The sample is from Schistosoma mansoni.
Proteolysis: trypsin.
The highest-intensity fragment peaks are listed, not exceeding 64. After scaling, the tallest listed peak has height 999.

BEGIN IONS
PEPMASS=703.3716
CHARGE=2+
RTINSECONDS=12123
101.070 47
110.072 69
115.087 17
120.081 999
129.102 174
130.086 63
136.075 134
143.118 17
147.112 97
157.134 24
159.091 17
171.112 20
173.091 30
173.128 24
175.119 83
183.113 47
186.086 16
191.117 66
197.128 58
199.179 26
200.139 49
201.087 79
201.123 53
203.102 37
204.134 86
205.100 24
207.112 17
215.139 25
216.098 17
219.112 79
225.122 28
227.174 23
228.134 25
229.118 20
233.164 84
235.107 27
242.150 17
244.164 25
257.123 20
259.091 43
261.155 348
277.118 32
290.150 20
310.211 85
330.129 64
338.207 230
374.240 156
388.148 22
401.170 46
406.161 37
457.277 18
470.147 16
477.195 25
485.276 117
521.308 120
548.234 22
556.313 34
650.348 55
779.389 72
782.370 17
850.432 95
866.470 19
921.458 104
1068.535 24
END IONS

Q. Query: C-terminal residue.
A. Lysine [K].

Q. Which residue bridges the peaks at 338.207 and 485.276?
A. With a residue mass of 147.068, phenylalanine (F) matches the gap of 147.069.

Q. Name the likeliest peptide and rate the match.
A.
#1 (pyro)-QIIFAAEEFIGGK 0.99

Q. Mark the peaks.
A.
| m/z | ion |
|---|---|
| 101.070 | imm. Q |
| 120.081 | imm. F |
| 129.102 | y1-H2O |
| 130.086 | y1-NH3 |
| 143.118 | int(IG-CO) |
| 147.112 | y1 |
| 171.112 | int(IG) |
| 173.091 | int(AE-CO) |
| 191.117 | int(FA-CO) |
| 197.128 | a2 |
| 199.179 | int(II-CO) |
| 201.087 | int(AE) |
| 204.134 | y2 |
| 207.112 | b2-H2O |
| 219.112 | int(FA) |
| 225.122 | b2 |
| 227.174 | int(II) |
| 228.134 | int(IGG) |
| 259.091 | int(EE) |
| 261.155 | y3 |
| 277.118 | int(EF) |
| 290.150 | int(FAA) |
| 310.211 | a3 |
| 330.129 | int(AEE) |
| 338.207 | b3 |
| 374.240 | y4 |
| 388.148 | int(EEF-H2O) |
| 401.170 | int(AAEE) |
| 406.161 | int(EEF) |
| 457.277 | a4 |
| 477.195 | int(AEEF) |
| 485.276 | b4 |
| 521.308 | y5 |
| 556.313 | b5 |
| 650.348 | y6 |
| 779.389 | y7 |
| 850.432 | y8 |
| 921.458 | y9 |
| 1068.535 | y10 |

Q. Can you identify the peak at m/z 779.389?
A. mz=779.389; ion=y7; description=the last 7 residues (EEFIGGK), charge 1+

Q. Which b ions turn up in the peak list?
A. b2, b3, b4 and b5.